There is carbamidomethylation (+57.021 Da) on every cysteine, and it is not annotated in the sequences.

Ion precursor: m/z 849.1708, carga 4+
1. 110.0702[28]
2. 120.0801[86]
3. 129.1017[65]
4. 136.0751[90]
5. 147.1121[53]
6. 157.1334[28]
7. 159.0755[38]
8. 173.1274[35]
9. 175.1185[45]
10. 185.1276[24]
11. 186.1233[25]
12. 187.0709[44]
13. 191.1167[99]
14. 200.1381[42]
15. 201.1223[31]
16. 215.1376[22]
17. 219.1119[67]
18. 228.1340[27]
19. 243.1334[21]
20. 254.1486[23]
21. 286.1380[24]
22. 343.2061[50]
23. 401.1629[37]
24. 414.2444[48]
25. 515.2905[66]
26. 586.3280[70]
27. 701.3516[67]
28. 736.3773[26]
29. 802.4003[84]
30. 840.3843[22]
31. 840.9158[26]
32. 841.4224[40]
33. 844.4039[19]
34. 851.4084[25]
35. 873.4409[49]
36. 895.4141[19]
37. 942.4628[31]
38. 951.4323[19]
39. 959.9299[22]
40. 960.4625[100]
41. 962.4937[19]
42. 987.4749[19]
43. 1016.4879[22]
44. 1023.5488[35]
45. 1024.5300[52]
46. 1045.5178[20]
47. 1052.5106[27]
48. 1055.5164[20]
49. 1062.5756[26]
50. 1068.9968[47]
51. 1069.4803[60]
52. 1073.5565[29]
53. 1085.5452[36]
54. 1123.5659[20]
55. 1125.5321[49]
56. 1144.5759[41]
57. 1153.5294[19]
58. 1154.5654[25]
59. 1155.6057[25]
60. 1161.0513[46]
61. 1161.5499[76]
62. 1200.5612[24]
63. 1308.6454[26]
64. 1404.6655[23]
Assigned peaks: [(175.1185, "y_1+"), (343.2061, "y_3+"), (414.2444, "y_4+"), (515.2905, "y_5+"), (586.3280, "y_6+"), (701.3516, "y_7+"), (802.4003, "y_8+"), (873.4409, "y_9+"), (960.4625, "y_10+"), (1073.5565, "y_11+"), (1144.5759, "y_12+"), (219.1119, "b_2+"), (1068.9968, "b_19++"), (1125.5321, "b_20++"), (1161.0513, "b_21++"), (1404.6655, "b_26++"), (942.4628, "y_10-H2O+"), (191.1167, "a_2+"), (157.1334, "int AI-CO"), (159.0755, "int GT"), (173.1274, "int IS-CO"), (185.1276, "int AI"), (187.0709, "int EG"), (201.1223, "int IS"), (215.1376, "int EL-CO"), (243.1334, "int EL"), (110.0702, "H immonium"), (120.0801, "F immonium"), (1161.5499, "b_21++ iso1")]
Interpretation: AFEGTQCEELIQHLHGTNAIAISATDATAPAR 0.90
Modifications: only the fixed ones
Calculated monoisotopic mass: 3392.6419 Da
Precursor mass error: +3.6 ppm
Intensity explained: 57%
Bonds covered: 13 of 31
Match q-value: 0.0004
Precursor neutral mass: 3392.654 Da
Residues the ladder does not order: A1-F2, E3-A19, P30-A31

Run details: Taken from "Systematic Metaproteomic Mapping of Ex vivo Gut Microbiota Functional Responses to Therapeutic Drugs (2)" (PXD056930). Sample conditions: organism: human gut metagenome; material: feces (ex vivo cultured gut microbiota). enzyme=trypsin. Spectra were recorded on Orbitrap Exploris 480 using HCD fragmentation.